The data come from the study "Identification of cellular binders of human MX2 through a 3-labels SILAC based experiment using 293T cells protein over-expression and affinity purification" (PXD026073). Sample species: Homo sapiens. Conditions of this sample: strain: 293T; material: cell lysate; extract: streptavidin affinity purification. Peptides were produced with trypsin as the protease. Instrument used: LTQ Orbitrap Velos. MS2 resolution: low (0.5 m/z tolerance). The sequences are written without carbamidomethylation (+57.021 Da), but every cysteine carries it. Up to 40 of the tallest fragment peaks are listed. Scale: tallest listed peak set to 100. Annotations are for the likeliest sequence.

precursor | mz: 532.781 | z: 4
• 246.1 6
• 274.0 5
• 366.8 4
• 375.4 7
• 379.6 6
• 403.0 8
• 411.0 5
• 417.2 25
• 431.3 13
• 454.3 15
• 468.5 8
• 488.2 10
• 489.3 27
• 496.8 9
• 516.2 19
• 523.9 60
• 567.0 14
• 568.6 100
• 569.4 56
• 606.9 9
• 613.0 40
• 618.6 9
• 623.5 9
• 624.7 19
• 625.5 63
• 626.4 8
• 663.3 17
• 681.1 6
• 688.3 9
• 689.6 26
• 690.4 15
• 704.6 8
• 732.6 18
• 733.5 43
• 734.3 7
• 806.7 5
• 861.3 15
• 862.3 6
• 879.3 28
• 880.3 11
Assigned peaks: 568.6 y9++; 625.5 y10++; 733.5 y12++; 879.3 b7; 689.6 y5 or y11++; 516.2 b4; 663.3 b5; 861.3 b7-H2O; 880.3 b7 M+1; 496.8 b8++; 403.0 b3; 246.1 a2; 379.6 y9+++; 862.3 b7-H2O M+1; 274.0 b2
Match: CLELFSELAEDK(+4)ENYK(+4)K(+4)
Estimated probability: 0.99
Could also be: none found
PTMs: a SILAC label on K12, a SILAC label on K16 and a SILAC label on K17
Explained intensity: 47%
Backbone bonds with an ion: 6 of 16
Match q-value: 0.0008
From protein: Heat shock protein HSP 90-beta (HSP90AB1, P08238)
Residues: 412-428
Precursor neutral mass: 2127.095 Da
Residues the ladder does not order: C1-L2, S6-E7, A9-K17